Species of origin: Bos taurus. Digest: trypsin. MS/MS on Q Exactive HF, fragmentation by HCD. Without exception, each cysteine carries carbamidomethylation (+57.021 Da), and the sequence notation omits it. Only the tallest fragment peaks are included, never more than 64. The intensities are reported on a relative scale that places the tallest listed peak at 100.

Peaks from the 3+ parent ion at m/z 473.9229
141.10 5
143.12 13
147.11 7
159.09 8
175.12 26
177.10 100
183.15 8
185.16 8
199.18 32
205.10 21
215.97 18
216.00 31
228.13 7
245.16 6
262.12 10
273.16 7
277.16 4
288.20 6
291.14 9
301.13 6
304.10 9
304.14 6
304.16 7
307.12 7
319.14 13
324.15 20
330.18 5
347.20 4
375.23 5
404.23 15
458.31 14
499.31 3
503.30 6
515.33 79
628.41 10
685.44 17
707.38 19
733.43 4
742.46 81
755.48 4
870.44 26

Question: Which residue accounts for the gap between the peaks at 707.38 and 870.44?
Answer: Subtraction gives 163.06, which matches the residue mass of tyrosine (Y) (163.06).

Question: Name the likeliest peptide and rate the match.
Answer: LIWHYGFQSLR
Confidence: almost certain

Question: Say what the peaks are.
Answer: 159.09 is imm(W) | 175.12 is y1 | 199.18 is a2 | 288.20 is y2 | 375.23 is y3 | 503.30 is y4 | 707.38 is y6 | 870.44 is y7
Further peaks fit a co-eluting peptide: GFGGIGGILR, 2+, precursor 473.78. Ions: 205.10 is b2 | 262.12 is b3 | 319.14 is b4 | 458.31 is y4 | 515.33 is y5 | 628.41 is y6 | 685.44 is y7 | 742.46 is y8